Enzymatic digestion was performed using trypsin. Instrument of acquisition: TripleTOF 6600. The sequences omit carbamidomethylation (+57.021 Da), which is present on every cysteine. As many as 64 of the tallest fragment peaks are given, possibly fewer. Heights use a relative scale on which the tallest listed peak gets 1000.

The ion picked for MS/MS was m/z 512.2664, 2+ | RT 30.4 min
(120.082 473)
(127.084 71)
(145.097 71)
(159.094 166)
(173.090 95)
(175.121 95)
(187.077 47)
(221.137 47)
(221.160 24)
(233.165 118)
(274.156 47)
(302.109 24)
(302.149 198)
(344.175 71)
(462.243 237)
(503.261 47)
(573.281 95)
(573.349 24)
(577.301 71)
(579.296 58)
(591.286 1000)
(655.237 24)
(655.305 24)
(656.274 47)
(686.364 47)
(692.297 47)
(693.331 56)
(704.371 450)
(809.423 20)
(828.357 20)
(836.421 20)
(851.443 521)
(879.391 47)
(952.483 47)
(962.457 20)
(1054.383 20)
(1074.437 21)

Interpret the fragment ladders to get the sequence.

The 2+ precursor at m/z 512.2664 corresponds to a neutral mass of 1022.518 Da.

y series, read from the C-terminus, beginning at water plus a proton (19.018):
y1 175.121: +156.103 = R
y3 462.243: +287.122 = a mass that would fit M + R, or T + W
y4 591.286: +129.043 = E
y5 704.371: +113.085 = L/I
y6 851.443: +147.072 = F
y7 952.483: +101.040 = T
Last y ion to MH+: 71.04 = A

These singly charged ions give only part of the sequence: ATFLE<gap 287.122>R. L stands for leucine or isoleucine, which have the same mass.

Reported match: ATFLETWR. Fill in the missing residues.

287.122 = TW (calculated 287.127)
Its calculated mass is 1022.519 Da, and the precursor gives 1022.518.

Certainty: secure
Labelled peaks: 591.286 y4; 851.443 y6; 120.082 imm. F; 704.371 y5; 462.243 y3; 302.149 b3-H2O; 159.094 imm. W; 173.090 b2; 175.121 y1; 573.281 y4-H2O; 145.097 a2; 344.175 y2-NH3; 503.261 p-H2O++; 686.364 y5-H2O; 952.483 y7